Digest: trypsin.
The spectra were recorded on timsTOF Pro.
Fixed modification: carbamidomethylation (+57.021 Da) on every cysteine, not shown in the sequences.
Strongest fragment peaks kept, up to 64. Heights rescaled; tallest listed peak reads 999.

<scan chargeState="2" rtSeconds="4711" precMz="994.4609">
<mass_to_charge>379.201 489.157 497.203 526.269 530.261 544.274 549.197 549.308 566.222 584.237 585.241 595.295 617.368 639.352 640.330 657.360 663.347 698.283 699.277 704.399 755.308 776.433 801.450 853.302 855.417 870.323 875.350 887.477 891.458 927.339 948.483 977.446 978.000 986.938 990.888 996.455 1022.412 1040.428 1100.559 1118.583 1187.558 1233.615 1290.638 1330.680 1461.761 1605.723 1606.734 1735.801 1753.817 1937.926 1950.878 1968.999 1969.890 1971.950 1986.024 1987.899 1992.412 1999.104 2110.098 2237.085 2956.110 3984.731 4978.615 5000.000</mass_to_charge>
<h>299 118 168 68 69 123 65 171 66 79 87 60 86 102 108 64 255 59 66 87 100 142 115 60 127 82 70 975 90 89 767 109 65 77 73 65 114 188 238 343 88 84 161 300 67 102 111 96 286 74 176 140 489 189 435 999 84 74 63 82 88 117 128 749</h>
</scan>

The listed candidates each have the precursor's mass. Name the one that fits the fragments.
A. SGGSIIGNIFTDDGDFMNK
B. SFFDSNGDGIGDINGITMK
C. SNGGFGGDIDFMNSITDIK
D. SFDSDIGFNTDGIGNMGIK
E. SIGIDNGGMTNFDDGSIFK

Answer: B
Per candidate, the matched b and y ions number 0 for A, 18 for B, 0 for C, 1 for D and 0 for E.

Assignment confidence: secure, 99%
Annotated peaks: 379.201: y3 | 497.203: b4 | 549.308: y5 | 566.222: b5-H2O | 584.237: b5 | 663.347: y6 | 698.283: b6 | 755.308: b7 | 776.433: y7 | 853.302: b8-NH3 | 870.323: b8 | 891.458: y8 | 927.339: b9 | 948.483: y9 | 1022.412: b10-H2O | 1040.428: b10 | 1100.559: y11-H2O | 1118.583: y11 | 1233.615: y12 | 1290.638: y13 | 1606.734: y16 | 1735.801: y17-H2O | 1753.817: y17 | 1987.899: precursor